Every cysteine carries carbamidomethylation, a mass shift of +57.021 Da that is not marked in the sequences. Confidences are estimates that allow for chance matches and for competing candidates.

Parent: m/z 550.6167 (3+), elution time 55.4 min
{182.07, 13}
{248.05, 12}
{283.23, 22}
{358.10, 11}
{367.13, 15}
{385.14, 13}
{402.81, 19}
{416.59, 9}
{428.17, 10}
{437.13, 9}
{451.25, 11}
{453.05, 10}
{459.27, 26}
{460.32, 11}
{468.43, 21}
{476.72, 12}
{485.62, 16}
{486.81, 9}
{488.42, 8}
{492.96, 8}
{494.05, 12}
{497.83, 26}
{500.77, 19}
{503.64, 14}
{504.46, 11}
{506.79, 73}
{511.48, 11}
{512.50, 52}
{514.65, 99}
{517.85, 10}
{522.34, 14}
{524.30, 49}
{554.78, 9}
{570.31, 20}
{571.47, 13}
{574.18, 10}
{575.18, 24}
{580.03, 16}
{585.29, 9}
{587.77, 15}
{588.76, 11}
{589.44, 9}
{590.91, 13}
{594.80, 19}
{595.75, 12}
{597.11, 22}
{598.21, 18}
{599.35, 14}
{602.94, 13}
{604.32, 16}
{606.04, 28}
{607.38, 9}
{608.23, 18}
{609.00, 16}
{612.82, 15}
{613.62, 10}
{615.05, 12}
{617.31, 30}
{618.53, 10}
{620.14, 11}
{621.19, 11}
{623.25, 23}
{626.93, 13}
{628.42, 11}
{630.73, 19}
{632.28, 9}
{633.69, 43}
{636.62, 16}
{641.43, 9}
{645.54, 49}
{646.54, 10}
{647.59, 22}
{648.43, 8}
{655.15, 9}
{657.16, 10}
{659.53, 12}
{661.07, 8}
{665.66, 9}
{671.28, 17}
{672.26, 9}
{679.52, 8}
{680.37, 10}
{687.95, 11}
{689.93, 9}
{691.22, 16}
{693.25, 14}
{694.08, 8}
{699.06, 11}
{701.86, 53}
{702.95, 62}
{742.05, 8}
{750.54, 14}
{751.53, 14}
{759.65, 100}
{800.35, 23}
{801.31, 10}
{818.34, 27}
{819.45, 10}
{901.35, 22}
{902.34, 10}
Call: [Delta:H(2)C(2)]-DKDGKYVSKELIDN
Conf.: fairly confident
Runners-up: none close
PTMs: an acetaldehyde adduct on the N-terminus | Calculated mass: 1648.8308 Da | Precursor mass error: -1.5 ppm | Share of listed intensity explained: 26% | Backbone bonds with an ion: 8 of 13 | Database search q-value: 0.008
Annotated peaks: {"y2": 248.05, "y7": 818.34, "y8^2": 459.27, "y11^2": 633.69, "b3": 385.14, "b5": 570.31, "b9^2": 524.30, "b11^2": 645.54, "b12^2": 701.86, "b13^2": 759.65, "b13^3": 506.79, "y7 M+1": 819.45}

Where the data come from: Sample organism: Schizosaccharomyces pombe OY26. Recorded for this sample: strain: oy26; material: whole cell lysate; extract: in-gel digest with AspN. Cleaved with Asp-N. Note that the data were acquired on LTQ Orbitrap Elite with CID fragmentation. MS2 resolution: low (0.5 m/z tolerance).